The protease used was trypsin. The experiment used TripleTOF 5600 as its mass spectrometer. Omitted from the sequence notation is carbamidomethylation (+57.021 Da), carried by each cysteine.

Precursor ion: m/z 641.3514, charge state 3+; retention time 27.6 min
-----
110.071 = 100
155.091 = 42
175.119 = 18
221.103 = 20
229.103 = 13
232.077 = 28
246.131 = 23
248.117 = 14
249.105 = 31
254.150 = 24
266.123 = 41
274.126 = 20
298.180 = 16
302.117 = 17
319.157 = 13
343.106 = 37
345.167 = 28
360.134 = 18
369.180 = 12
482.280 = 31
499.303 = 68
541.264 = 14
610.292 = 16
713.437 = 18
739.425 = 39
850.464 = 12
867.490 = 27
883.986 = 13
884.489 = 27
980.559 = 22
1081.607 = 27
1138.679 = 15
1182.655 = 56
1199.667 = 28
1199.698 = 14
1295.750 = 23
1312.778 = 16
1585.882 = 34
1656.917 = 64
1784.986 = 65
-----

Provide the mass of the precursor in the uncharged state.
With 1.00728 as the proton mass, (m/z − 1.00728) × 3 = 1921.032 Da.

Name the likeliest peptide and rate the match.
#1 HQACLITTLQTRPGAVR, firm

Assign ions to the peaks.
imm(H) 110.071, y1 175.119, int. AC 232.077, b2-18 248.117, b4^2 249.105, b2 266.123, b3-18 319.157, int. QAC 360.134, y5-17 482.280, y5 499.303, y13^2 713.437, y7-17 739.425, y8-17 867.490, y16-18^2 883.986, y8 884.489, y9-17 980.559, y10-17 1081.607, y11-17 1182.655, y11 1199.698, y12-17 1295.750, y12 1312.778, y14 1585.882, y15 1656.917, y16 1784.986

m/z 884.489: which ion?
The ion y8 gives the peak at m/z 884.489; it corresponds to the last 8 residues (QTRPGAVR), charge 1+.

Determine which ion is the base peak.
Ion: imm(H). m/z: 110.071. Corresponds to the immonium ion of histidine.

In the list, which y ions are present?
y1, y5, y8, y11, y12, y13, y14, y15 and y16.

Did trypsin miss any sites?
No.